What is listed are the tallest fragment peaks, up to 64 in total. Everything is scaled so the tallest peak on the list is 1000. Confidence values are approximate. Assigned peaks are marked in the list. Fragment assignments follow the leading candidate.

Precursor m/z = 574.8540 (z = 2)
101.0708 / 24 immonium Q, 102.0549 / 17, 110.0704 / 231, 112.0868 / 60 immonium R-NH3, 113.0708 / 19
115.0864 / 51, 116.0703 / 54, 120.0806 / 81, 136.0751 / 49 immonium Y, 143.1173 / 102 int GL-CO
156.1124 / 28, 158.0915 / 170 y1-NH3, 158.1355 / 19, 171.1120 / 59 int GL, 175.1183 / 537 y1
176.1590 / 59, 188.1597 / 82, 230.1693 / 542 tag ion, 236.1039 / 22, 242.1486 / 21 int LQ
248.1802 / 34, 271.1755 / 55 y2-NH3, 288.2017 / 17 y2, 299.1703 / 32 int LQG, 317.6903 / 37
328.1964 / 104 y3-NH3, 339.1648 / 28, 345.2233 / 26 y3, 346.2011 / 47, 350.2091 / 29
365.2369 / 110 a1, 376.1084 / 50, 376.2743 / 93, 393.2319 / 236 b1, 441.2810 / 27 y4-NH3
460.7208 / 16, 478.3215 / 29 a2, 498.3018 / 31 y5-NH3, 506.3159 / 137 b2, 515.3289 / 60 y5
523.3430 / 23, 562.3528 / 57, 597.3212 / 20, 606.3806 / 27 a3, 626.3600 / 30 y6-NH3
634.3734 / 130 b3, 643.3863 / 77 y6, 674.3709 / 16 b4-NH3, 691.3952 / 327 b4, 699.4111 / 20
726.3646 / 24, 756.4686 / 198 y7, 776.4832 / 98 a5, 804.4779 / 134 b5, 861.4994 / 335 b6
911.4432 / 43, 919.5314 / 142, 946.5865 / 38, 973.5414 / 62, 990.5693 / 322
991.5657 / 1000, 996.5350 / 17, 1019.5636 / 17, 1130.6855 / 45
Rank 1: [+229.1629]-YLQGLGLR (99%)
Molecular formula: C50[13C]4H90N13[15N]O13
Monoisotopic mass: 1147.6916 Da
Error: +1.6 ppm
Backbone bonds with an ion: 7 of 7
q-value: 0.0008
Taxon: Nematostella vectensis

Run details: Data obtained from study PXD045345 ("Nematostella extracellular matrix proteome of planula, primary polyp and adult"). Source species: Nematostella vectensis. Sample details: material: decellularized mesoglea (extracellular matrix). The enzyme used for digestion was trypsin. Spectra were acquired on Q Exactive.